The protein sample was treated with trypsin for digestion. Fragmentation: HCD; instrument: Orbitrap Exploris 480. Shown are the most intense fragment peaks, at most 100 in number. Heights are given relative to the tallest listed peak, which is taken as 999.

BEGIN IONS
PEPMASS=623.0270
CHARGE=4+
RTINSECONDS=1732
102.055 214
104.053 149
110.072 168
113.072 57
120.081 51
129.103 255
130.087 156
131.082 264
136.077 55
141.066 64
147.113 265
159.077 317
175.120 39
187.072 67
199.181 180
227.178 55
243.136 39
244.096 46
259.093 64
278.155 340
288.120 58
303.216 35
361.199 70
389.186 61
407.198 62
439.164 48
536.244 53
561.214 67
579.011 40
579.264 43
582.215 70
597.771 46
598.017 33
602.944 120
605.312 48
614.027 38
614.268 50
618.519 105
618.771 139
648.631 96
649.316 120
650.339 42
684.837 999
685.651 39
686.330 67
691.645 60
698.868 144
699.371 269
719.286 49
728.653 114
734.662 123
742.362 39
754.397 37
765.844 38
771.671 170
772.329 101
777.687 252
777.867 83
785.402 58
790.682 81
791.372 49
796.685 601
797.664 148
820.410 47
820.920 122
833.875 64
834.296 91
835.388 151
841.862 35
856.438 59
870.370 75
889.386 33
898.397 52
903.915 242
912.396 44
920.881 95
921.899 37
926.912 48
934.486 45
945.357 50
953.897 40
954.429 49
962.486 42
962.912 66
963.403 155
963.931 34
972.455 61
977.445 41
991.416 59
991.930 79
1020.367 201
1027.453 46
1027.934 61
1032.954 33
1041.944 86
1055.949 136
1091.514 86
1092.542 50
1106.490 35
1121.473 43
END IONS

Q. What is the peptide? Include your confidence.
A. TGEEEHHDADYRDWVLEEMK 99%

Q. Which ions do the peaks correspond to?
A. 147.113 (y1), 278.155 (y2), 407.198 (y3), 536.244 (y4), 649.316 (y5), 934.486 (y7), 684.837 (y10^2+), 742.362 (y11^2+), 777.867 (y12^2+), 835.388 (y13^2+), 903.915 (y14^2+), 602.944 (y14^3+), 972.455 (y15^2+), 648.631 (y15^3+), 691.645 (y16^3+), 734.662 (y17^3+), 796.685 (y19^3+), 159.077 (b2), 288.120 (b3), 561.214 (b10^2+), 920.881 (b15^2+), 1041.944 (b17^2+), 129.103 (y1-18), 130.087 (y1-17), 389.186 (y3-18), 963.931 (y15-17^2+), 141.066 (b2-18), 1032.954 (b17-18^2+), 131.082 (a2), 618.519 (parent-18^4+), 618.771 (parent-17^4+), 187.072 (internal-GE), 243.136 (internal-LE), 259.093 (internal-EE), 102.055 (immonium E), 104.053 (immonium M), 110.072 (immonium H), 136.077 (immonium Y)

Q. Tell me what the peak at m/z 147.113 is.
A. m/z 147.113 is y1: the last residue (K), charge 1+.

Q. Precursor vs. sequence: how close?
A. Theoretical m/z 623.0223; mass error +7.5 ppm.

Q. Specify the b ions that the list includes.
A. b2, b3, b10, b15 and b17.